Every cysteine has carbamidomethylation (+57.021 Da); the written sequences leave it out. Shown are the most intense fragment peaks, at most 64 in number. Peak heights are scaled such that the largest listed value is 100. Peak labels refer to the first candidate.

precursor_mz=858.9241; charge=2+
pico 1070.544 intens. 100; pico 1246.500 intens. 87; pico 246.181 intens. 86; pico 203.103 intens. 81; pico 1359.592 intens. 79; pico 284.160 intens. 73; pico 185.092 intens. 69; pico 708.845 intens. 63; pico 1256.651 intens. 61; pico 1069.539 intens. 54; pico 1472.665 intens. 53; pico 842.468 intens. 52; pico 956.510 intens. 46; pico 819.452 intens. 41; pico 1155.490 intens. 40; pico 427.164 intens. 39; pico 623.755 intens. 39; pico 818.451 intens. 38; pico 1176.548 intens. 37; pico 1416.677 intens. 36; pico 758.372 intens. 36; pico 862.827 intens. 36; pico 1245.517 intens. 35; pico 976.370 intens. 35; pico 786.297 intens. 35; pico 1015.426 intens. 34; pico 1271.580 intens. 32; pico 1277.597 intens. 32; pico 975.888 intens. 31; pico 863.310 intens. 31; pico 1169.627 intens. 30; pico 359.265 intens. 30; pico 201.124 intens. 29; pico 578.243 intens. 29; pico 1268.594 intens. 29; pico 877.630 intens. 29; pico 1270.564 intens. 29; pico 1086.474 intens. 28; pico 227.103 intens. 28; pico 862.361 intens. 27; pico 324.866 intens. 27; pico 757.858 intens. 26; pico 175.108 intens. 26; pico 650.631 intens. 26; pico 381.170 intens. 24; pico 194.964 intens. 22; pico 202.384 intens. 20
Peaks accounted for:
175.11  a2
185.09  b2-H2O
203.10  b2
246.18  y2
284.16  b3-H2O
359.27  y3
818.45  y7
1069.54  y9
1245.52  b11
Possible sequences:
1. TTVCSVNHDACLLVK | probable
PTMs: only the fixed ones | Molecular formula: C71H121N21O24S2 | Calculated monoisotopic mass: 1715.8335 Da | Bond coverage: 6 of 14 | Order taken from the database: V3-V6, N7-H8, D9-C11, V14-K15

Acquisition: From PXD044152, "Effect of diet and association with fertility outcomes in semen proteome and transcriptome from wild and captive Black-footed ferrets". This sample is of Mustela nigripes origin. Digested with trypsin.